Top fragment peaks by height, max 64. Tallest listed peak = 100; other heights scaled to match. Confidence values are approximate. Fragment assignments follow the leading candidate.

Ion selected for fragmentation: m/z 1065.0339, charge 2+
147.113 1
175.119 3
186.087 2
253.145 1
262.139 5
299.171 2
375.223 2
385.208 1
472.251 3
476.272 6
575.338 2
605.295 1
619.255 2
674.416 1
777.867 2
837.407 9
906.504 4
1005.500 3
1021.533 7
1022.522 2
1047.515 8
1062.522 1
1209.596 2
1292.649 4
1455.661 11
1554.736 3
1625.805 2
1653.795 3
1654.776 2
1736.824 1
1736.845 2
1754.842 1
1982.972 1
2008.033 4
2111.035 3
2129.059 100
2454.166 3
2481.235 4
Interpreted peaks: 147.113 is y1 | 262.139 is y2 | 375.223 is y3 | 476.272 is y4 | 575.338 is y5 | 674.416 is y6 | 1292.649 is y12 | 472.251 is b4 | 837.407 is b7 | 1005.500 is b9 | 1062.522 is b10 | 1209.596 is b11 | 605.295 is b11++ | 1455.661 is b13 | 1554.736 is b14 | 777.867 is b14++ | 1653.795 is b15 | 1754.842 is b16 | 1982.972 is b18 | 1736.824 is b16-H2O | 1625.805 is a15 | 2129.059 is precursor | 619.255 is internal PAGFMD
Sequences that fit:
1. VRTDTTYPAGFMDVVTIDK | confident, 99%
Modifications: none
Chemical formula: C94H149N23O31S
Monoisotopic mass: 2128.0511 Da
Explained intensity: 77%
Bonds covered: 11 of 18
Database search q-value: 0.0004
Protein match: 40S ribosomal protein S4 (NEMVEDRAFT_v1g173646, A7SRV8)
Protein's organism: Nematostella vectensis
Measured neutral mass: 2128.053 Da
Order taken from the database: V1-D4, T5-Y7, P8-A9, M12-D13

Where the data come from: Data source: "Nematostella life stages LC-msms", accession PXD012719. The biological material was derived from Nematostella vectensis. The protease here was trypsin. The instrument used was Q Exactive. Peaks come from MaxQuant's processed lists, in which most multiply charged fragments are given as 1+.